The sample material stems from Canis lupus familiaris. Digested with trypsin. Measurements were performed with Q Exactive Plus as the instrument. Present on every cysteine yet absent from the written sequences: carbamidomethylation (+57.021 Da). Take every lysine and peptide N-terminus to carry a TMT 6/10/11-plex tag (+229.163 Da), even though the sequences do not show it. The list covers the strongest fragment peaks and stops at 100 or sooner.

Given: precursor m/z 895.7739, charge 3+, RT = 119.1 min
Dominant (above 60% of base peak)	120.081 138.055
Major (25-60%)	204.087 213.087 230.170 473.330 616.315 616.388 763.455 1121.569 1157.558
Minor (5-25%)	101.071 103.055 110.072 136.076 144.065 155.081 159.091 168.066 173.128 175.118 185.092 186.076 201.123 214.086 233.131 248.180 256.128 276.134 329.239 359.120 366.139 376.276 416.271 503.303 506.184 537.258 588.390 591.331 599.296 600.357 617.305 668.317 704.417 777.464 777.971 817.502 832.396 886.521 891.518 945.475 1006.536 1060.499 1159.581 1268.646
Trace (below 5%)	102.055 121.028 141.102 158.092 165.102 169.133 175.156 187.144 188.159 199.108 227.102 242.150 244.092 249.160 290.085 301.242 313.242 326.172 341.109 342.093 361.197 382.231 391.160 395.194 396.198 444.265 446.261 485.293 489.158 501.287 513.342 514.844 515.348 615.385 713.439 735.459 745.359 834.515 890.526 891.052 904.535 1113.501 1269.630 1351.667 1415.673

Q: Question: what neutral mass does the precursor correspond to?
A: Evaluating 3 × (m/z − 1.00728) gives 2684.300 Da.

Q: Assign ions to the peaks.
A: 120.081: immonium F | 1157.558: y10+ | 230.170: intact tag | 616.388: b4+ | 1121.569: b8+ | 616.315: y5+ | 763.455: b5+ | 945.475: y8+ | 503.303: b3+ | 175.118: y1+ | 101.071: immonium Q | 359.120: int(QDD) | 832.396: y7+ | 329.239: b1+ | 1268.646: b9+ | 1006.536: b7+ | 599.296: y5-NH3+ | 159.091: immonium W | 1060.499: y9+ | 891.518: b6+ | 588.390: a4+ | 416.271: b2+ | 256.128: int(PGT) | 301.242: a1+ | 1415.673: b10+ | 102.055: immonium E | 1351.667: b10-CH4SO+ | 326.172: int(IPD) | 485.293: b3-H2O+ | 361.197: y2+ | 391.160: int(FQD) | 158.092: y1-NH3+ | 745.359: y6+ | 735.459: a5+

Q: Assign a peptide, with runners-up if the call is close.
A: VSSIFQDDFM(+15.99)IPDISEPGTWR
Assignment confidence: secure, 99%